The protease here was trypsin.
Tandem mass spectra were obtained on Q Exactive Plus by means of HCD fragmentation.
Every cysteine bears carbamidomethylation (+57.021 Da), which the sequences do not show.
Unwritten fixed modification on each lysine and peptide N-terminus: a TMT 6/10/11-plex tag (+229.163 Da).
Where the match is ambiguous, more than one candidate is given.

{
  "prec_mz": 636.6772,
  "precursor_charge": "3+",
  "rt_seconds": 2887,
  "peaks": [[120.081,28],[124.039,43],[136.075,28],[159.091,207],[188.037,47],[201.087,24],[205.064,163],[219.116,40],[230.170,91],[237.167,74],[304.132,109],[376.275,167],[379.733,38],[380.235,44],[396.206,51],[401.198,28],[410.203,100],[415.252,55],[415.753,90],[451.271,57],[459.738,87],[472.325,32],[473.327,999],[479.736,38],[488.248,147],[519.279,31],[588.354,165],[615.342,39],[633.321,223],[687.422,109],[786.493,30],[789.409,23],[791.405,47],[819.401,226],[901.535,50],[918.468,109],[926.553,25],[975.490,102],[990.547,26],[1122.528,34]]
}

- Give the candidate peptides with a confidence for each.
  SMANWVGM[+15.9949]VVDPK (0.99)

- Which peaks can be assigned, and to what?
  159.091 imm(W), 205.064 int. GM[+15.9949], 230.170 cleaved tag, 237.167 y2++, 304.132 int. VGM[+15.9949], 376.275 y1+, 473.327 y2+, 519.279 b3+, 588.354 y3+, 615.342 parent-CH4SO+++, 633.321 b4+, 687.422 y4+, 786.493 y5+, 791.405 a5+, 819.401 b5+, 918.468 b6+, 926.553 y7-CH4SO+, 975.490 b7+, 990.547 y7+, 1122.528 b8+

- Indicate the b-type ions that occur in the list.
  b3, b4, b5, b6, b7 and b8.

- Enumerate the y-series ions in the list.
  y1, y2, y3, y4, y5 and y7.

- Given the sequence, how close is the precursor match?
  Error in ppm: +2.5 (calculated m/z 636.6756).